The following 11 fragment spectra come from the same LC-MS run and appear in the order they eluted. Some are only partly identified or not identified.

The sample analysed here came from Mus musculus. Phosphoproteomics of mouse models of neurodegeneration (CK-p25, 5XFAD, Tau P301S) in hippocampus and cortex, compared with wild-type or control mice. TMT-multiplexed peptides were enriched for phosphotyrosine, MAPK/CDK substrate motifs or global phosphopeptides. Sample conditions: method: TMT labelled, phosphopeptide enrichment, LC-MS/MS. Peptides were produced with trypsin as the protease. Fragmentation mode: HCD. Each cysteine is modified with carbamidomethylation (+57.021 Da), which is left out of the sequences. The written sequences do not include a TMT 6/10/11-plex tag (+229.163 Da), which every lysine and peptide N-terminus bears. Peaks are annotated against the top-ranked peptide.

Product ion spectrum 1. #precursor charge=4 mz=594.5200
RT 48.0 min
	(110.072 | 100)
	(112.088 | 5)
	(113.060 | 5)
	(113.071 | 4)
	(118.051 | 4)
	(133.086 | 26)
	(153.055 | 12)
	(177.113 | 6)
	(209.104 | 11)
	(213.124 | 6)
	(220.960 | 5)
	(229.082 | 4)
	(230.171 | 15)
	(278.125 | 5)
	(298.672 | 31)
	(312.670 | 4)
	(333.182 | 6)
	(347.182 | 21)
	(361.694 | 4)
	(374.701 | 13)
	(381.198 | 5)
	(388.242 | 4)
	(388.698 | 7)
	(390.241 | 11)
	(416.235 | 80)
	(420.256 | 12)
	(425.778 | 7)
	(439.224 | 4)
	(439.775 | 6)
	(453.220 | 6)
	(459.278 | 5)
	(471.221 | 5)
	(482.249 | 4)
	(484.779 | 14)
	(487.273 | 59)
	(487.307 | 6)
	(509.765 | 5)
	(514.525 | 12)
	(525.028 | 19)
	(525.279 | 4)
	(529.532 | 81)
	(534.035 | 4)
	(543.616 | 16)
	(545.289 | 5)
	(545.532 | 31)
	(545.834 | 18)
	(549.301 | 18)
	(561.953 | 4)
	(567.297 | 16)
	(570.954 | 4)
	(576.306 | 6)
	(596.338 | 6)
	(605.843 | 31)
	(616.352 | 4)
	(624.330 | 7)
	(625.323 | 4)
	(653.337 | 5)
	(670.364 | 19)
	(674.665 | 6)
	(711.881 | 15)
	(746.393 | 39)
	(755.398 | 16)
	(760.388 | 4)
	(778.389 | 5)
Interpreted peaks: 416.235 -> b2 +AD, 487.273 -> b3 +A, 624.330 -> b4 +H, 312.670 -> b4++, 381.198 -> y3-H3PO4, 482.249 -> y4-H3PO4, 420.256 -> y5-H3PO4++, 484.779 -> y6-H3PO4++, 549.301 -> y7-H3PO4++, 605.843 -> y8-H3PO4++, 670.364 -> y9-H3PO4++, 347.182 -> b5-H3PO4++, 388.242 -> a2, 459.278 -> a3, 596.338 -> a4, 209.104 -> int. AH, 487.307 -> int. EK, 616.352 -> int. EEK, 110.072 -> immonium H, 112.088 -> immonium R-NH3, 230.171 -> cleaved tag
Possible peptides:
  ADAHS(ph)M(ox)ELEEKTHS(ph)R: very likely
  ADAHS(ph)M(ox)ELEEKT(ph)HSR: long shot
Elemental formula: C86[13C]8H155N25[15N]2O38P2S
Calculated monoisotopic mass: 2374.0431 Da
Explained intensity: 47%
Protein match: Secretogranin-1 (Chgb, P16014)
Protein's organism: Mus musculus

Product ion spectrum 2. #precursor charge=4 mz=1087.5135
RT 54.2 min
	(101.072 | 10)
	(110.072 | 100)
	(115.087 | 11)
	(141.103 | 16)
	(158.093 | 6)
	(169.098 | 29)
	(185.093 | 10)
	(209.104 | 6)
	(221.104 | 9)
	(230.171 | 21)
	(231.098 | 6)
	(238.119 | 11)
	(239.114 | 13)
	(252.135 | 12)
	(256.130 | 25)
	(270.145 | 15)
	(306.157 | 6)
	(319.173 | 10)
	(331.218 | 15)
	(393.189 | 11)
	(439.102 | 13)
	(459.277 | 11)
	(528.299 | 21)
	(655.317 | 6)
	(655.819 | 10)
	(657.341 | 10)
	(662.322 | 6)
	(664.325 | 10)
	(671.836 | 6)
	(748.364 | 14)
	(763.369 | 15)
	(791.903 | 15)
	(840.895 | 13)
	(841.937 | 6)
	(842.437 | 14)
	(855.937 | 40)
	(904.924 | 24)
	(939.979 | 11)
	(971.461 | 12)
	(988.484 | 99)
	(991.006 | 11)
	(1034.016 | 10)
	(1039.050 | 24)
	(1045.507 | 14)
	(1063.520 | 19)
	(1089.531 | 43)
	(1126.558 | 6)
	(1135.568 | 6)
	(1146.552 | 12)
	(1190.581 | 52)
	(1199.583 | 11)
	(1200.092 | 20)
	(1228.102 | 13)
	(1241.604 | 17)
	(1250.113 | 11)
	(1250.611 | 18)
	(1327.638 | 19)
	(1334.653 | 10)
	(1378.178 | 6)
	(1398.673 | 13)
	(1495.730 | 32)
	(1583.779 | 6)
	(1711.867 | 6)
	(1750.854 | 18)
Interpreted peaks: 319.173 -> y3 +SGR, 662.322 -> y6 +QNT, 763.369 -> y7 +T, 988.484 -> y9 +PQ, 1089.531 -> y10 +T, 1190.581 -> y11 +T, 1327.638 -> y12 +H, 664.325 -> y12++, 1398.673 -> y13 +A, 1495.730 -> y14 +P, 748.364 -> y14++, 1750.854 -> y17 +PAS, 331.218 -> b1 +T, 459.277 -> b2 +Q, 840.895 -> b12++, 904.924 -> b13++ +Q, 158.093 -> y1-NH3, 971.461 -> y9-NH3, 655.317 -> y12-H2O++, 528.299 -> b3-H3PO4, 657.341 -> b4-H3PO4, 791.903 -> b12-H3PO4++, 855.937 -> b13-H3PO4++, 939.979 -> b15-H3PO4++, 1034.016 -> b17-H3PO4++, 1199.583 -> b20-H3PO4++, 1250.113 -> b21-H3PO4++, 141.103 -> int. PA-CO, 169.098 -> int. PA, 185.093 -> int. SP, 209.104 -> int. AH, 221.104 -> int. HT-H2O, 231.098 -> int. TE, 238.119 -> int. PAS-H2O, 239.114 -> int. HT, 252.135 -> int. PAT-H2O, 256.130 -> int. PAS, 270.145 -> int. PAT, 306.157 -> int. PAH, 393.189 -> int. SPAH, 101.072 -> immonium Q, 110.072 -> immonium H, 230.171 -> cleaved tag, 1200.092 -> b20-H3PO4++ M+1, 1250.611 -> b21-H3PO4++ M+1
Possible peptides:
  TQS(ph)EESRPQSLQQPATSTTETPASPAHTTPQTQNTSGR: very likely
Elemental formula: C171[13C]4H286N54[15N]O72P
Calculated monoisotopic mass: 4346.0251 Da
Explained intensity: 81%
Protein match: Cyclic AMP-dependent transcription factor ATF-2 (Atf2, P16951)
Protein's organism: Mus musculus

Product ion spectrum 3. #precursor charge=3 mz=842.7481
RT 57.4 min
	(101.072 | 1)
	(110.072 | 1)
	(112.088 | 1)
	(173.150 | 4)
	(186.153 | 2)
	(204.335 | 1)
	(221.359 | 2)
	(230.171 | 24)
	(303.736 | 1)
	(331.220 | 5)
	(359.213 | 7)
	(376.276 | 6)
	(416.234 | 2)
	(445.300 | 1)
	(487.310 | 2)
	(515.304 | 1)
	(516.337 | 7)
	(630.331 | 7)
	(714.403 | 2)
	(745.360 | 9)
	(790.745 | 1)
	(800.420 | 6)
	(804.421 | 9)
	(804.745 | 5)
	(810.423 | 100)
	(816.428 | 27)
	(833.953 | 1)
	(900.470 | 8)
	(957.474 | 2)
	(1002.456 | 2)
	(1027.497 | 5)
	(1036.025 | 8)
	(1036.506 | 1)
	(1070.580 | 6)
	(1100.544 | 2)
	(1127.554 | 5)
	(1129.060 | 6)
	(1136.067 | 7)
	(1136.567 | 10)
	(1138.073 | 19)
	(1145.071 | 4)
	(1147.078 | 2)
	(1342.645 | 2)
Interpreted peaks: 376.276 -> y1 +K, 359.213 -> b1 +E, 416.234 -> b2 +G, 515.304 -> b3 +V, 630.331 -> b4 +D, 745.360 -> b5 +D, 1002.456 -> b7 +QE, 445.300 -> y2-H3PO4, 516.337 -> y3-H3PO4, 1070.580 -> y8-H3PO4, 957.474 -> y15-H3PO4++, 331.220 -> a1, 487.310 -> a3, 101.072 -> immonium Q, 112.088 -> immonium R-NH3, 230.171 -> cleaved tag
Possible peptides:
  EGVDDQESLRPSNQQAS(ph)K: very likely
Elemental formula: C95[13C]8H171N28[15N]2O41P
Calculated monoisotopic mass: 2525.2165 Da
Explained intensity: 26%
Protein match: Secretogranin-1 (Chgb, P16014)
Protein's organism: Mus musculus

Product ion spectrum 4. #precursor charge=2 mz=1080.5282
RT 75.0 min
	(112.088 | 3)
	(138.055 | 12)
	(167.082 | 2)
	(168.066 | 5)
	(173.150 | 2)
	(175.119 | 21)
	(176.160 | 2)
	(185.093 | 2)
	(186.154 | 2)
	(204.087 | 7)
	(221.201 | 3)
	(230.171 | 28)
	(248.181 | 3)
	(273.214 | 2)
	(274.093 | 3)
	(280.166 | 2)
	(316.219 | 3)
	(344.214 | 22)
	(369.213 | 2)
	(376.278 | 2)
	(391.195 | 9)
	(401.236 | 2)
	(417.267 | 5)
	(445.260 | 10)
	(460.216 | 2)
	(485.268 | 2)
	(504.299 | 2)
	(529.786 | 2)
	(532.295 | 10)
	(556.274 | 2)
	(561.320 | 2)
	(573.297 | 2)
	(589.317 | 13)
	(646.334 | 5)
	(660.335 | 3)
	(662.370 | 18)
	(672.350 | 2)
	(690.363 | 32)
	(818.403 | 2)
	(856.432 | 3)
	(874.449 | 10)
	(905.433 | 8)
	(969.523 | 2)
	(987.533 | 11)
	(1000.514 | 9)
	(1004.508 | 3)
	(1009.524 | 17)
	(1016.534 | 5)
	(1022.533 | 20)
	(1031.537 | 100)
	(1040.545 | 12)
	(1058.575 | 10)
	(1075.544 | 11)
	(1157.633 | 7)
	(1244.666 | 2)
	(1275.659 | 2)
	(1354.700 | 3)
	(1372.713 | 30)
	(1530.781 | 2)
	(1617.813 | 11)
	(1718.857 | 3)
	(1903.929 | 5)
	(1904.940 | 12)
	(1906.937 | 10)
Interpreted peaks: 175.119 -> y1 +R, 391.195 -> y3 +SE, 344.214 -> b1 +N, 445.260 -> b2 +T, 532.295 -> b3 +S, 589.317 -> b4 +G, 690.363 -> b5 +T, 874.449 -> b7 +PS, 987.533 -> b8 +I, 1058.575 -> b9 +A, 1157.633 -> b10 +V, 1244.666 -> b11 +S, 460.216 -> y4-H3PO4, 573.297 -> y5-H3PO4, 660.335 -> y6-H3PO4, 818.403 -> y8-H3PO4, 905.433 -> y9-H3PO4, 1004.508 -> y10-H3PO4, 1075.544 -> y11-H3PO4, 1275.659 -> y13-H3PO4, 1372.713 -> y14-H3PO4, 1530.781 -> y16-H3PO4, 1617.813 -> y17-H3PO4, 1718.857 -> y18-H3PO4, 672.350 -> b5-H2O, 856.432 -> b7-H2O, 969.523 -> b8-H2O, 316.219 -> a1, 417.267 -> a2, 504.299 -> a3, 561.320 -> a4, 662.370 -> a5, 1031.537 -> precursor-H3PO4++, 167.082 -> int. PS-H2O, 185.093 -> int. PS, 369.213 -> int. PSIA, 112.088 -> immonium R-NH3, 230.171 -> cleaved tag
Possible peptides:
  NTSGTPSIAVSGTSLS(ph)SER: very likely
Elemental formula: C82[13C]4H148N24[15N]O37P
Calculated monoisotopic mass: 2159.0310 Da
Explained intensity: 73%
Protein match: Synaptotagmin-like protein 5 (Sytl5, Q80T23)
Protein's organism: Mus musculus

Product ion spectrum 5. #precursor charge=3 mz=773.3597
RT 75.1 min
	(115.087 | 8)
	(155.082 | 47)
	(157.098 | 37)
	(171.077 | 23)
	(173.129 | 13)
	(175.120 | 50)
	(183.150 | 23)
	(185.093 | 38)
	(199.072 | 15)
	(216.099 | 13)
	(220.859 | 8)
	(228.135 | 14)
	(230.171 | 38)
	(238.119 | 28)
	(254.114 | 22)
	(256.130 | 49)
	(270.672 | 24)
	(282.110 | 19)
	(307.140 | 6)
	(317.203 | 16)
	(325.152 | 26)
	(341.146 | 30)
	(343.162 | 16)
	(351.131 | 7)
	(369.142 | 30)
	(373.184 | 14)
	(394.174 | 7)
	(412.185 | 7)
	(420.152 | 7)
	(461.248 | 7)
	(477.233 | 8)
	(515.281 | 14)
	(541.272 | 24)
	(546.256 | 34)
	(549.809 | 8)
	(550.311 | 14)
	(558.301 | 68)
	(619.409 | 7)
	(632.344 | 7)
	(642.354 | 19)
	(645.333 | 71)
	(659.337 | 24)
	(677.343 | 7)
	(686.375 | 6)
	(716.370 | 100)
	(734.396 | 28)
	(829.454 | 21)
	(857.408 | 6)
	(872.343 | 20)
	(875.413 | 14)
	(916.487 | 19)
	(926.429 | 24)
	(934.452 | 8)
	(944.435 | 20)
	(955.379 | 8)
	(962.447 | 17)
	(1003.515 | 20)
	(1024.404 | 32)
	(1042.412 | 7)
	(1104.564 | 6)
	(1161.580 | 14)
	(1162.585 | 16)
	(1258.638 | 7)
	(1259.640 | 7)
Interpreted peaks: 175.120 -> y1 +R, 461.248 -> y4 +ASQ, 558.301 -> y5 +P, 645.333 -> y6 +S, 716.370 -> y7 +A, 829.454 -> y8 +L, 916.487 -> y9 +S, 1003.515 -> y10 +S, 1104.564 -> y11 +T, 1161.580 -> y12 +G, 1258.638 -> y13 +P, 317.203 -> b1 +S, 477.233 -> b2 +C, 872.343 -> b5 +S(ph)ID, 373.184 -> y3-NH3, 541.272 -> y5-NH3, 546.256 -> b3-H3PO4, 659.337 -> b4-H3PO4, 875.413 -> b6-H3PO4, 955.379 -> b6-H2O, 962.447 -> b7-H3PO4, 1042.412 -> b7-H2O, 155.082 -> int. PG, 157.098 -> int. SP-CO, 185.093 -> int. SP, 216.099 -> int. SQ, 238.119 -> int. PGT-H2O, 256.130 -> int. PGT, 343.162 -> int. TSPG, 230.171 -> cleaved tag, 1162.585 -> y12 M+1, 1259.640 -> y13 M+1
Possible peptides:
  SCS(ph)IDTSPGTSSLASPASQR: near certain
Elemental formula: C87[13C]4H154N26[15N]O39PS
Calculated monoisotopic mass: 2317.0460 Da
Explained intensity: 64%
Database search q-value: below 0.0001
Protein match: LIM domain kinase 1 (Limk1, P53668)
Protein's organism: Mus musculus

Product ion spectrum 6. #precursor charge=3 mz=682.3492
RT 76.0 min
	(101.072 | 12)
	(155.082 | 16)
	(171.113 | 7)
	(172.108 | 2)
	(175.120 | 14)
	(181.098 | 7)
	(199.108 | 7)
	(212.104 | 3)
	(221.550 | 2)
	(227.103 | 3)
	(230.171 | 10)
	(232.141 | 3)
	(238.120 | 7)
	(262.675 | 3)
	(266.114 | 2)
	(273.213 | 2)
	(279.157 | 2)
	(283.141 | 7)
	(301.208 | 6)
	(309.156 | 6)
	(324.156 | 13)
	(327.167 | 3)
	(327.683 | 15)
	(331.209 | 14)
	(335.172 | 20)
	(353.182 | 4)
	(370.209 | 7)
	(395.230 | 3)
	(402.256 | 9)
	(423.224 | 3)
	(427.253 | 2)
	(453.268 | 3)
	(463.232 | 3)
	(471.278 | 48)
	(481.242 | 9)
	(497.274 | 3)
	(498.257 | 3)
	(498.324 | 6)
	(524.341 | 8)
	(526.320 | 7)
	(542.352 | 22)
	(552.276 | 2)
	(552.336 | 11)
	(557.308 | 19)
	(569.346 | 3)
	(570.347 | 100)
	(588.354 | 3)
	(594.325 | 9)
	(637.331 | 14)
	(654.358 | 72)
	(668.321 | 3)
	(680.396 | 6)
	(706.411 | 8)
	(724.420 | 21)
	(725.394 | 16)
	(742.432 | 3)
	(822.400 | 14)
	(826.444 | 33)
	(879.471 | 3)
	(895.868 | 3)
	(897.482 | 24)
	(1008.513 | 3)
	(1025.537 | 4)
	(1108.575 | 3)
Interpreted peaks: 175.120 -> y1 +R, 232.141 -> y2 +G, 331.209 -> y3 +V, 557.308 -> y5 +PE, 279.157 -> y5++, 654.358 -> y6 +P, 327.683 -> y6++, 725.394 -> y7 +A, 826.444 -> y8 +T, 897.482 -> y9 +A, 1025.537 -> y10 +Q, 301.208 -> b1 +A, 402.256 -> b2 +T, 668.321 -> b4 +S(ph)V, 822.400 -> b6 +PG, 637.331 -> y6-NH3, 879.471 -> y9-H2O, 1008.513 -> y10-NH3, 1108.575 -> y11-H2O, 471.278 -> b3-H3PO4, 570.347 -> b4-H3PO4, 724.420 -> b6-H3PO4, 273.213 -> a1, 155.082 -> int. PG, 171.113 -> int. PT-CO, 181.098 -> int. PT-H2O, 199.108 -> int. PT, 227.103 -> int. PE, 309.156 -> int. PTQ-H2O, 324.156 -> int. PPE, 327.167 -> int. PTQ, 353.182 -> int. PGPT, 423.224 -> int. PPEV, 481.242 -> int. PGPTQ, 552.276 -> int. PGPTQA, 101.072 -> immonium Q, 230.171 -> cleaved tag
Possible peptides:
  ATS(ph)VPGPTQATAPPEVGR: very likely
Elemental formula: C82[13C]4H143N23[15N]O31P
Calculated monoisotopic mass: 2044.0193 Da
Explained intensity: 77%
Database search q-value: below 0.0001
Protein match: Protein bassoon (Bsn, O88737)
Protein's organism: Mus musculus

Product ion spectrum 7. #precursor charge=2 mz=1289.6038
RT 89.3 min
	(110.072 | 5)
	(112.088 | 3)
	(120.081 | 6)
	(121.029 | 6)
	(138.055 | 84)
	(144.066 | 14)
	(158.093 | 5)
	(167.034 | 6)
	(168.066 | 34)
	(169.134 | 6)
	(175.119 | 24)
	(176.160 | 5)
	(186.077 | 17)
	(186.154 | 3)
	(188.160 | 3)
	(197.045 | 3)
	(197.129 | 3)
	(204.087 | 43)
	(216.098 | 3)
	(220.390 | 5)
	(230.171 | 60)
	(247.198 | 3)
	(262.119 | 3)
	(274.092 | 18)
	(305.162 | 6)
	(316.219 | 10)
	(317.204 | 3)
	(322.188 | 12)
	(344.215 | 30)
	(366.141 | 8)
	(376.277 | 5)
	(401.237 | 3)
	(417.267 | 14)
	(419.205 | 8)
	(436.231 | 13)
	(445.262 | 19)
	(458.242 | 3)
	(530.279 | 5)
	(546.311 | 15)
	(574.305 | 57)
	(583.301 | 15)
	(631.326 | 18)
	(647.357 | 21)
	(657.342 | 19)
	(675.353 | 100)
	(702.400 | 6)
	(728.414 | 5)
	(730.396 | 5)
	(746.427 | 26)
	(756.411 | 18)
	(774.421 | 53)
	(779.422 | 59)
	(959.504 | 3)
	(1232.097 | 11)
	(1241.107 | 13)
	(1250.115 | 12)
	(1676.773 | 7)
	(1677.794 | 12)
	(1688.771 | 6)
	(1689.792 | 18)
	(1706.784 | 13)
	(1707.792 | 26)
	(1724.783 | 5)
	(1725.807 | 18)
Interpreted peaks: 175.119 -> y1 +R, 322.188 -> y2 +F, 436.231 -> y3 +N, 583.301 -> y4 +F, 779.422 -> y6 +PV, 344.215 -> b1 +N, 445.262 -> b2 +T, 574.305 -> b3 +E, 675.353 -> b4 +T, 774.421 -> b5 +V, 158.093 -> y1-NH3, 305.162 -> y2-NH3, 419.205 -> y3-NH3, 1706.784 -> y16-H3PO4, 657.342 -> b4-H2O, 756.411 -> b5-H2O, 316.219 -> a1, 417.267 -> a2, 546.311 -> a3, 647.357 -> a4, 746.427 -> a5, 169.134 -> int. VP-CO, 197.129 -> int. VP, 216.098 -> int. SQ, 262.119 -> int. FN, 458.242 -> int. PVFN, 112.088 -> immonium R-NH3, 120.081 -> immonium F, 230.171 -> cleaved tag, 1707.792 -> y16-H3PO4 M+1
Possible peptides:
  NTETVPSQNNSGSSS(ph)PVFNFR: likely
  NTETVPS(ph)QNNSGSSSPVFNFR: long shot
  NTETVPSQNNSGS(ph)SSPVFNFR: long shot
  NTETVPSQNNS(ph)GSSSPVFNFR: long shot
Protein match: Calmodulin-regulated spectrin-associated protein 3 (Camsap3, Q80VC9)
Protein's organism: Mus musculus

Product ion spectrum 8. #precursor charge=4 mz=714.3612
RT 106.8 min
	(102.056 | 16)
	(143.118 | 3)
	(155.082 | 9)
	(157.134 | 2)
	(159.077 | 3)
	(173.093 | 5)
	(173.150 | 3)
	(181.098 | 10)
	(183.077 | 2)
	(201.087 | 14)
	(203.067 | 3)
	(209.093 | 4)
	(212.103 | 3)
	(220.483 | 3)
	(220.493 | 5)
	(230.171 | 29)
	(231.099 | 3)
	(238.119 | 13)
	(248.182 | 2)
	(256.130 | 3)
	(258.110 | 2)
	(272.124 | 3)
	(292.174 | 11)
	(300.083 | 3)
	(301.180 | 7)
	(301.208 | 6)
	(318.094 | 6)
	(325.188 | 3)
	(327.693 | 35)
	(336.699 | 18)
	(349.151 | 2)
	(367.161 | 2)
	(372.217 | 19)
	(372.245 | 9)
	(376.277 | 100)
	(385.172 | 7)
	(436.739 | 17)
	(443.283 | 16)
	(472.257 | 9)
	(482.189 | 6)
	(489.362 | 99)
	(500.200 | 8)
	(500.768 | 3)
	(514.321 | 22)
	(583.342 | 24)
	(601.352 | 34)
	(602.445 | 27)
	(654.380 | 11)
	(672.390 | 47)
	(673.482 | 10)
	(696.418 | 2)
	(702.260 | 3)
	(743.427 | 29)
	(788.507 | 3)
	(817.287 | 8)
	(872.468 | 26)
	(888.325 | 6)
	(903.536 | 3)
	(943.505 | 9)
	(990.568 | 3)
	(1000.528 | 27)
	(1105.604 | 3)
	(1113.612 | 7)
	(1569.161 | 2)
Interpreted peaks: 376.277 -> y1 +K, 489.362 -> y2 +L, 602.445 -> y3 +L, 673.482 -> y4 +A, 788.507 -> y5 +D, 903.536 -> y6 +D, 990.568 -> y7 +S, 1105.604 -> y8 +D, 301.208 -> b1 +A, 372.245 -> b2 +A, 443.283 -> b3 +A, 514.321 -> b4 +A, 601.352 -> b5 +S, 672.390 -> b6 +A, 743.427 -> b7 +A, 872.468 -> b8 +E, 943.505 -> b9 +A, 1000.528 -> b10 +G, 1113.612 -> b11 +I, 583.342 -> b5-H2O, 654.380 -> b6-H2O, 155.082 -> int. PG, 159.077 -> int. AS, 173.093 -> int. AE-CO, 183.077 -> int. AE-H2O, 201.087 -> int. AE, 203.067 -> int. DS, 231.099 -> int. TE, 238.119 -> int. PGT-H2O, 256.130 -> int. PGT, 258.110 -> int. EAG, 272.124 -> int. AAE, 300.083 -> int. DSD-H2O, 318.094 -> int. DSD, 385.172 -> int. PGTE, 500.200 -> int. PGTED, 102.056 -> immonium E, 230.171 -> cleaved tag
Possible peptides:
  AAAASAAEAGIAT(ph)PGTEDSDDALLK: very likely
  AAAASAAEAGIATPGT(ph)EDSDDALLK: long shot
Elemental formula: C112[13C]8H199N28[15N]2O47P
Calculated monoisotopic mass: 2853.4051 Da
Explained intensity: 77%
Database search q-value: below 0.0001
Protein match: 26S proteasome non-ATPase regulatory subunit 4 (Psmd4, O35226)
Protein's organism: Mus musculus

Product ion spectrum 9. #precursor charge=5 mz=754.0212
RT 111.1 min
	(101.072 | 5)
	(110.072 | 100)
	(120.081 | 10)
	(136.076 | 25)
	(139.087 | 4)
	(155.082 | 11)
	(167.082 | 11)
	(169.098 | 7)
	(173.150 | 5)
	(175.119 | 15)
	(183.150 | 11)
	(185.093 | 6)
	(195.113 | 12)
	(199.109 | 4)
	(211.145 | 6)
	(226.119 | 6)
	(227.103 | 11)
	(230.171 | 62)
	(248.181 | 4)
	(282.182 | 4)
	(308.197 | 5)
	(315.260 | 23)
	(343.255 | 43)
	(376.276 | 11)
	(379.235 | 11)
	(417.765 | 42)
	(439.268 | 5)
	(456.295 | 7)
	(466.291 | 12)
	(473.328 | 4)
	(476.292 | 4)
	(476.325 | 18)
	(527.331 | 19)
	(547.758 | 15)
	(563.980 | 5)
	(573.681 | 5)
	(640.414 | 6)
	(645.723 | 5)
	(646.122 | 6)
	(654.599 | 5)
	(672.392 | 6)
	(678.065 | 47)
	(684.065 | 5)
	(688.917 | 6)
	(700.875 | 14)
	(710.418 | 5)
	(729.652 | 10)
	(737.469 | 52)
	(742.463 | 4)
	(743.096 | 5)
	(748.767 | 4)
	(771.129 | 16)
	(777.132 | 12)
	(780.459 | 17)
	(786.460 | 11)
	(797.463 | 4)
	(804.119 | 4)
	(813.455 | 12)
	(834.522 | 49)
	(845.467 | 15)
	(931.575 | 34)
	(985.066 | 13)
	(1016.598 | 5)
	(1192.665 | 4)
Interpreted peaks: 175.119 -> y1 +R, 456.295 -> y4 +PLA, 527.331 -> y5 +A, 640.414 -> y6 +I, 737.469 -> y7 +P, 834.522 -> y8 +P, 417.765 -> y8++, 931.575 -> y9 +P, 466.291 -> y9++, 1192.665 -> y12 +SSS, 343.255 -> b1 +L, 476.325 -> b5++, 688.917 -> b10++, 573.681 -> b13+++ +VSR, 439.268 -> y4-NH3, 1016.598 -> b16-H3PO4++, 315.260 -> a1, 155.082 -> int. PG, 167.082 -> int. SP-H2O, 169.098 -> int. AP, 183.150 -> int. PI-CO, 185.093 -> int. SP, 195.113 -> int. PP, 211.145 -> int. PI, 282.182 -> int. PIA, 308.197 -> int. PPI, 379.235 -> int. PPIA, 476.292 -> int. PPPIA, 110.072 -> immonium H, 120.081 -> immonium F, 230.171 -> cleaved tag
Possible peptides:
  LPPGKPGVGDVSRPFS(ph)PPIHSSSPPPIAPLAR: toss-up
  LPPGKPGVGDVS(ph)RPFSPPIHSSSPPPIAPLAR: long shot
Protein match: SH3-containing GRB2-like protein 3-interacting protein 1 (Sgip1, Q8VD37)
Protein's organism: Mus musculus

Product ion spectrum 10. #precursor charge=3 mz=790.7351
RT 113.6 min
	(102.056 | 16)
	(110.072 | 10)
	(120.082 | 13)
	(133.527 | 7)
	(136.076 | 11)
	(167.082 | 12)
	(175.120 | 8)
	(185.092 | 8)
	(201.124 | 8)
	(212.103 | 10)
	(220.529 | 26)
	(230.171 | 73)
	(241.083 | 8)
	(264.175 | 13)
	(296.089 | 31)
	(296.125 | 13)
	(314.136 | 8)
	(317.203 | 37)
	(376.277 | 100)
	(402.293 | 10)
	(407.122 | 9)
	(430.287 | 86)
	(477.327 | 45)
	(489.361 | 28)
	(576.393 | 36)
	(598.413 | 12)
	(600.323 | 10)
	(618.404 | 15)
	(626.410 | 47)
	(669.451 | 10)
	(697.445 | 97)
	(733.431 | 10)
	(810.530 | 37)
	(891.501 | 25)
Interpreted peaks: 376.277 -> y1 +K, 489.361 -> y2 +L, 618.404 -> y3 +E, 733.431 -> y4 +D, 891.501 -> y6 +TG, 317.203 -> b1 +S, 430.287 -> b2 +L, 626.410 -> b4 +PV, 697.445 -> b5 +A, 810.530 -> b6 +L, 402.293 -> a2, 598.413 -> a4, 669.451 -> a5, 102.056 -> immonium E, 230.171 -> cleaved tag
Possible peptides:
  SLPVALES(ph)DEETGDELK: near certain
Elemental formula: C93[13C]8H167N20[15N]2O40P
Calculated monoisotopic mass: 2369.1657 Da
Explained intensity: 68%
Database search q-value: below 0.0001
Protein match: Junctophilin-3 (Jph3, Q9ET77)
Protein's organism: Mus musculus

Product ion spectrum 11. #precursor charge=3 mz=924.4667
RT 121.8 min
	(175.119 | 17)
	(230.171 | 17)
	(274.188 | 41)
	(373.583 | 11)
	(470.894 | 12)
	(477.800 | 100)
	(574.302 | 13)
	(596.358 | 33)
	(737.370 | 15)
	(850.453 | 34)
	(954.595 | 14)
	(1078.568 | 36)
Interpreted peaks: 175.119 -> y1 +R, 274.188 -> y2 +V, 954.595 -> y6, 477.800 -> y6++, 574.302 -> b3 +SQE, 737.370 -> b4 +Y, 850.453 -> b5 +L, 1078.568 -> b7 +LD, 596.358 -> y9-H3PO4++, 230.171 -> cleaved tag
Possible peptides:
  SQEYLLDEGM(ox)APGT(ph)PPKEVR: very likely
Elemental formula: C112[13C]8H194N27[15N]2O41PS
Calculated monoisotopic mass: 2770.3654 Da
Explained intensity: 93%
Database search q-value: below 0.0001
Protein match: Caskin-1 (Caskin1, Q6P9K8)
Protein's organism: Mus musculus